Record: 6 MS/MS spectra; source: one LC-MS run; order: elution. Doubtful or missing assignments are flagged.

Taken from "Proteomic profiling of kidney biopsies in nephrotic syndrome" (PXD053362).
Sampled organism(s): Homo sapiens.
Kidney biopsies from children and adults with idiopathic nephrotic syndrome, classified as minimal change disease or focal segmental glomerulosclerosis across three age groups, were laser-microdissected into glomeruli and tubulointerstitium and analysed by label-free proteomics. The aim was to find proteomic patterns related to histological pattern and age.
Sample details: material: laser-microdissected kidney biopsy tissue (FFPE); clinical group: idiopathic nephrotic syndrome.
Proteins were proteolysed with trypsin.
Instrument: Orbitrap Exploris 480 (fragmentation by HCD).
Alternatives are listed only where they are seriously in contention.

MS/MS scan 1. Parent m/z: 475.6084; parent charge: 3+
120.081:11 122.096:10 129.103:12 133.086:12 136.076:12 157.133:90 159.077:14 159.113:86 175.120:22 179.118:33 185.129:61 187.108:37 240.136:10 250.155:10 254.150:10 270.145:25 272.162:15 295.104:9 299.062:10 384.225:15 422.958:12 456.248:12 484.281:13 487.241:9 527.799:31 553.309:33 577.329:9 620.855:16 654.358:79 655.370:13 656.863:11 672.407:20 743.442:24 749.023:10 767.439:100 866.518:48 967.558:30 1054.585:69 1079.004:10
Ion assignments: 175.12 (y1 +R) | 553.31 (y4 +SKY) | 654.36 (y5 +T) | 767.44 (y6 +L) | 384.23 (y6 2+) | 866.52 (y7 +V) | 967.56 (y8 +T) | 484.28 (y8 2+) | 1054.59 (y9 +S) | 527.80 (y9 2+) | 577.33 (y10 2+ +V) | 620.86 (y11 2+ +S) | 185.13 (b2 +LA) | 272.16 (b3 +S) | 254.15 (b3-H2O) | 157.13 (a2) | 159.08 (internal-AS) | 159.11 (internal-SV-CO) | 187.11 (internal-SV) | 136.08 (Imm-Y)
Candidate peptides:
1) LASVSTVLTSKYR (0.99)
Molecular formula: C63H109N17O20
Monoisotopic mass: 1423.8035 Da
Mass error: -0.1 ppm
Backbone bonds with an ion: 9 of 12
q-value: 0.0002

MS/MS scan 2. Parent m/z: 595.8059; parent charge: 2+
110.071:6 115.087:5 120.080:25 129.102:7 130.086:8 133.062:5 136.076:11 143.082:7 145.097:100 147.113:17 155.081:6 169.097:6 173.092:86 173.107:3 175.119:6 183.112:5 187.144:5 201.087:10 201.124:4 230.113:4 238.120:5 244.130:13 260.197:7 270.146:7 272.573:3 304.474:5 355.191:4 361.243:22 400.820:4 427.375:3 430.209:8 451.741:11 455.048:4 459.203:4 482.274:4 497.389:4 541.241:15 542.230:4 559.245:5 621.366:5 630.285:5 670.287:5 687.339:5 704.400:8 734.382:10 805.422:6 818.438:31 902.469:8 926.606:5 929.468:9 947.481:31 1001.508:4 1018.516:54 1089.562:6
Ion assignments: 147.11 (y1 +K) | 260.20 (y2 +L) | 361.24 (y3 +T) | 704.40 (y6 +D[-18.0106]FV) | 818.44 (y7 +N) | 947.48 (y8 +E) | 1018.52 (y9 +A) | 1089.56 (y10 +A) | 173.09 (b2 +TA) | 244.13 (b3 +A) | 129.10 (y1-H2O) | 130.09 (y1-NH3) | 929.47 (y8-H2O) | 1001.51 (y9-NH3) | 155.08 (b2-H2O) | 145.10 (a2) | 115.09 (internal-AA-CO) | 143.08 (internal-AA) | 183.11 (internal-VT-H2O) | 201.09 (internal-AE) | 201.12 (internal-VT) | 120.08 (Imm-F)
Candidate peptides:
1) TAAEND[-18.0106]FVTLK (0.85)
2) another sequence or form (0.15)
Molecular formula: C53H83N13O18
Monoisotopic mass: 1189.5979 Da
Mass error: -0.6 ppm
Backbone bonds with an ion: 8 of 10
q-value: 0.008

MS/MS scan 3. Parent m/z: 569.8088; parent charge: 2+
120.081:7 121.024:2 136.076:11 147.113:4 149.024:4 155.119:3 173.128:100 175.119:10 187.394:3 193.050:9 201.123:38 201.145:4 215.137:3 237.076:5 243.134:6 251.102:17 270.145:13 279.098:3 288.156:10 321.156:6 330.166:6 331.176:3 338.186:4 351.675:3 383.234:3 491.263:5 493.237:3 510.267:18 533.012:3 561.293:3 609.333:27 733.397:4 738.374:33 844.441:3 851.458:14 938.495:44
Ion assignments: 175.12 (y1 +R) | 338.19 (y2 +Y) | 510.27 (y4 +AT) | 609.33 (y5 +V) | 738.37 (y6 +E) | 851.46 (y7 +L) | 938.50 (y8 +S) | 201.12 (b2 +SL) | 288.16 (b3 +S) | 321.16 (y2-NH3) | 493.24 (y4-NH3) | 270.15 (b3-H2O) | 383.23 (b4-H2O) | 173.13 (a2) | 561.29 (precursor-NH3 2+) | 215.14 (internal-LE-CO) | 243.13 (internal-LE) | 330.17 (internal-SLE) | 136.08 (Imm-Y)
Candidate peptides:
1) SLSLEVATYR (0.99)
Molecular formula: C50H83N13O17
Monoisotopic mass: 1137.6030 Da
Mass error: +0.1 ppm
Backbone bonds with an ion: 7 of 9
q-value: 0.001

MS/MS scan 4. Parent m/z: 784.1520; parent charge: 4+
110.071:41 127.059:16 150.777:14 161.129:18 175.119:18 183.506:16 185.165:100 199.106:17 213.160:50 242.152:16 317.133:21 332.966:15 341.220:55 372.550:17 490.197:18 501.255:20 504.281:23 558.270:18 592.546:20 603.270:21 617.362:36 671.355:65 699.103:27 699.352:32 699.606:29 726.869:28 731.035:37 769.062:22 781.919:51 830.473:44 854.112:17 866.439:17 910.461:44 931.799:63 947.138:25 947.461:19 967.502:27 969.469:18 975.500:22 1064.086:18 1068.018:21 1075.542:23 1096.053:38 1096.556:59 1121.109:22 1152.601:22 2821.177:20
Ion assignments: 175.12 (y1 +R) | 504.28 (y4 +VTE) | 617.36 (y5 +I) | 830.47 (y7 +NV) | 1152.60 (y10 +NAH) | 781.92 (y14 2+) | 1096.05 (y20 2+) | 731.04 (y20 3+) | 931.80 (y26 3+) | 213.16 (b2 +VI) | 341.22 (b3 +Q) | 910.46 (b26 3+) | 947.46 (b18-NH3 2+) | 185.17 (a2) | 199.11 (internal-PT) | 242.15 (internal-IQ) | 490.20 (internal-PTSGM[+15.9949]) | 110.07 (Imm-H) | 1096.56 (y20 2+ isotope)
Candidate peptides:
1) VIQPTSGM[+15.9949]IGSLSM[+15.9949]HPELANAHNVIVTER (0.25)
2) VIQP[+15.9949]TSGMIGSLSM[+15.9949]HPELANAHNVIVTER (0.10)
3) another sequence or form (0.65)
Too few site-determining ions to place the modification firmly.

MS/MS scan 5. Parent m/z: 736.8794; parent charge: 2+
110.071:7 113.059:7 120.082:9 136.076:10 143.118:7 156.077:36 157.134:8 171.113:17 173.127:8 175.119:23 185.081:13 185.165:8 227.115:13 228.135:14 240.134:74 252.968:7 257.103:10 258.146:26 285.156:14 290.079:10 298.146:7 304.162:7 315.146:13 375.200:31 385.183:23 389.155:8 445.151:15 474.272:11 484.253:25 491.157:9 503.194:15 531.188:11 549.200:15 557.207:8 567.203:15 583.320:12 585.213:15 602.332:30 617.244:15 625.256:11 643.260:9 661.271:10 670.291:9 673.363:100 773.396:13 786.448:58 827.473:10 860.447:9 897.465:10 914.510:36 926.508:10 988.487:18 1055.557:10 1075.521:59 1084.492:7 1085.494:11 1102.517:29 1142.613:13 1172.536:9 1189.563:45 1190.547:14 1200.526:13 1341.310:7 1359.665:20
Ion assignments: 175.12 (y1 +R) | 304.16 (y2 +E) | 375.20 (y3 +A) | 474.27 (y4 +V) | 602.33 (y5 +Q) | 673.36 (y6 +A) | 786.45 (y7 +L) | 1075.52 (y9 +C[+57.0215]Q[+0.9840]) | 1189.56 (y10 +N) | 1359.67 (y12 +GL) | 171.11 (b2 +IG) | 1172.54 (y10-NH3) | 670.29 (b6-NH3) | 143.12 (a2) | 285.16 (internal-GLN)
Candidate peptides:
1) IGLNC[+57.0215]Q[+0.9840]LAQVAER (0.55)
2) IGLN[+0.9840]C[+57.0215]QLAQVAER (0.45)
Too few site-determining ions to place the modification firmly.

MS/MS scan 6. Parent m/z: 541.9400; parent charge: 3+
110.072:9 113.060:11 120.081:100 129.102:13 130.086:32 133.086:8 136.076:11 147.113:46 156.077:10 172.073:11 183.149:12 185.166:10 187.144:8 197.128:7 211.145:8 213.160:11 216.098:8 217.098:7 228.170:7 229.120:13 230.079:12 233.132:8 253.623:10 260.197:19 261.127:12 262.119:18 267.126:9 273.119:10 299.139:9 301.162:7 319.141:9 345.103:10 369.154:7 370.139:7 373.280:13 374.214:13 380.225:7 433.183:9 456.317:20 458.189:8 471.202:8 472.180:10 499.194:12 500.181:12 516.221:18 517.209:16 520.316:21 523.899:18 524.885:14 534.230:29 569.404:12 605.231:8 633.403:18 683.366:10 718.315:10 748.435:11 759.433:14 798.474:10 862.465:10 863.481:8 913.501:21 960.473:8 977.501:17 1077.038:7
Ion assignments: 147.11 (y1 +K) | 260.20 (y2 +I) | 373.28 (y3 +L) | 187.14 (y3 2+) | 520.32 (y4 +M[+15.9949]) | 633.40 (y5 +I) | 748.44 (y6 +D) | 862.47 (y7 +N) | 977.50 (y8 +D) | 262.12 (b2 +FN) | 319.14 (b3 +G) | 433.18 (b4 +N) | 534.23 (b5 +T) | 129.10 (y1-H2O) | 130.09 (y1-NH3) | 456.32 (y4-CH4SO) | 569.40 (y5-CH4SO) | 798.47 (y7-CH4SO) | 913.50 (y8-CH4SO) | 960.47 (y8-NH3) | 516.22 (b5-H2O) | 517.21 (b5-NH3) | 172.07 (internal-NG) | 216.10 (internal-NT) | 229.12 (internal-LD) | 230.08 (internal-DN) | 233.13 (internal-IM[+15.9949]-CO) | 261.13 (internal-IM[+15.9949]) | 273.12 (internal-GNT) | 345.10 (internal-DND) | 374.21 (internal-IM[+15.9949]L) | 458.19 (internal-LDND) | 120.08 (Imm-F)
Candidate peptides:
1) FNGNTLDNDIM[+15.9949]LIK (0.99)
Molecular formula: C70H114N18O24S
Monoisotopic mass: 1622.7974 Da
Mass error: +0.5 ppm
Backbone bonds with an ion: 12 of 13
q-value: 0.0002